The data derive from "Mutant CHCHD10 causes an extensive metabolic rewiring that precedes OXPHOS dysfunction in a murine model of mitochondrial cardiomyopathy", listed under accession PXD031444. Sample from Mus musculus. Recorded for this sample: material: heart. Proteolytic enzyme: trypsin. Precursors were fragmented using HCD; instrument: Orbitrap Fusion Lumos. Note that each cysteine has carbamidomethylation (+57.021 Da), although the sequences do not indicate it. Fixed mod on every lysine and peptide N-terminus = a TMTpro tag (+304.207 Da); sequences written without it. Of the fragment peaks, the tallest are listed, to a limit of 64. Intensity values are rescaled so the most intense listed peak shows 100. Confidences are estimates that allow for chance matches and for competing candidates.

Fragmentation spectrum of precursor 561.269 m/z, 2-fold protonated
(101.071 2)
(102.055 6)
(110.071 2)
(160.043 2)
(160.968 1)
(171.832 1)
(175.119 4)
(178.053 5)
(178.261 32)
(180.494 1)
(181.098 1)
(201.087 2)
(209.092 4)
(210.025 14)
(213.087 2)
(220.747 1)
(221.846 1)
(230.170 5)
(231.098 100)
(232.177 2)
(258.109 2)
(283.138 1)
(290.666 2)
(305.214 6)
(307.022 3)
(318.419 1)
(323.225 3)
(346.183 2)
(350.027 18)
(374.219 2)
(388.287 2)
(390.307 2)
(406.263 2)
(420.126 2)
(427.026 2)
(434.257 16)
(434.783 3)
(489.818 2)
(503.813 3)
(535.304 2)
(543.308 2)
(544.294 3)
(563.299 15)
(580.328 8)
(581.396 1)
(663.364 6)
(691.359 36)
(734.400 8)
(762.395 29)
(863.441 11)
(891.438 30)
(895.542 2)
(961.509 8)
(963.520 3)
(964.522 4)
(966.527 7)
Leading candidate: EEQAEPD
Assignment confidence: strong
Theoretical neutral mass: 1120.5209 Da
Matched intensity: 63%
Order not shown by the fragments: P6-D7
Explained peaks:
(101.071 2) <imm. Q>
(102.055 6) <imm. E>
(110.071 2) <?>
(160.043 2) <?>
(160.968 1) <?>
(171.832 1) <?>
(175.119 4) <?>
(178.053 5) <?>
(178.261 32) <?>
(180.494 1) <?>
(181.098 1) <?>
(201.087 2) <internal AE>
(209.092 4) <?>
(210.025 14) <?>
(213.087 2) <y2-H2O>
(220.747 1) <?>
(221.846 1) <?>
(230.170 5) <?>
(231.098 100) <y2>
(232.177 2) <?>
(258.109 2) <internal EQ>
(283.138 1) <?>
(290.666 2) <?>
(305.214 6) <cleaved tag>
(307.022 3) <?>
(318.419 1) <?>
(323.225 3) <?>
(346.183 2) <?>
(350.027 18) <?>
(374.219 2) <?>
(388.287 2) <?>
(390.307 2) <?>
(406.263 2) <a1>
(420.126 2) <?>
(427.026 2) <?>
(434.257 16) <b1>
(434.783 3) <?>
(489.818 2) <?>
(503.813 3) <?>
(535.304 2) <a2>
(543.308 2) <?>
(544.294 3) <?>
(563.299 15) <b2>
(580.328 8) <?>
(581.396 1) <?>
(663.364 6) <a3>
(691.359 36) <b3>
(734.400 8) <a4>
(762.395 29) <b4>
(863.441 11) <a5>
(891.438 30) <b5>
(895.542 2) <?>
(961.509 8) <?>
(963.520 3) <?>
(964.522 4) <?>
(966.527 7) <?>